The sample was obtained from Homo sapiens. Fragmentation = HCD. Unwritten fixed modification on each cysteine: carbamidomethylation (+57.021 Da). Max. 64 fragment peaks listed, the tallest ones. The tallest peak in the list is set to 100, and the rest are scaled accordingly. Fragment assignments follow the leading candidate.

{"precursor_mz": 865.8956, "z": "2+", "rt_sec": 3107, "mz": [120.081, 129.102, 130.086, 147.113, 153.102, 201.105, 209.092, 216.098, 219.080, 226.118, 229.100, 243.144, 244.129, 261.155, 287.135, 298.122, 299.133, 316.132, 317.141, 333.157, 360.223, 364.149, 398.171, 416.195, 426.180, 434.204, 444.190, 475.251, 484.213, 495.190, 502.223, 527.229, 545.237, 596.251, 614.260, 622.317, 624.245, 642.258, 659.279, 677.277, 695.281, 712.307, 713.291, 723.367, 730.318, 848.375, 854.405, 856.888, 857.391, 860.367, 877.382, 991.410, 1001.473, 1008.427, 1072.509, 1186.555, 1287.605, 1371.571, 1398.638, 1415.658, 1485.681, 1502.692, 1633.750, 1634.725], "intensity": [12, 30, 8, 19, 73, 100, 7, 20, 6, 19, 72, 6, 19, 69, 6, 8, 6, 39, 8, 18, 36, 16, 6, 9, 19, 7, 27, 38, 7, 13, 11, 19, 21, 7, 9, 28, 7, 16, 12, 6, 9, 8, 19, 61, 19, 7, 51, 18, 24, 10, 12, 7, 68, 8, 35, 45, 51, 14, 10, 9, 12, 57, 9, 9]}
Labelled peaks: 147.113 [y1], 261.155 [y2], 360.223 [y3], 475.251 [y4], 622.317 [y5], 723.367 [y6], 854.405 [y7], 1001.473 [y8], 1072.509 [y9], 1186.555 [y10], 1287.605 [y11], 1415.658 [y12], 1502.692 [y13], 229.100 [b2], 316.132 [b3], 444.190 [b4], 545.237 [b5], 659.279 [b6], 730.318 [b7], 877.382 [b8], 1008.427 [b9], 1371.571 [b12], 129.102 [y1-H2O], 130.086 [y1-NH3], 243.144 [y2-H2O], 244.129 [y2-NH3], 1398.638 [y12-NH3], 298.122 [b3-H2O], 426.180 [b4-H2O], 527.229 [b5-H2O], 642.258 [b6-NH3], 712.307 [b7-H2O], 713.291 [b7-NH3], 201.105 [a2], 416.195 [a4], 856.888 [p-H2O^2], 216.098 [internal SQ], 219.080 [internal MS], 287.135 [internal TNA], 333.157 [internal NAF], 364.149 [internal TFD], 434.204 [internal TNAF], 495.190 [internal MTFD], 120.081 [F immonium], 857.391 [p-H2O^2 M+1]
Candidate: PMSQTNAFMTFDVNK - very high, 99%
Chemical formula: C75H115N19O24S2
Calculated mass: 1729.7804 Da
Precursor error: -2.2 ppm
Share of listed intensity explained: 84%
Cleavages seen: 13 of 14
Species: Homo sapiens
Residues the ladder does not order: P1-M2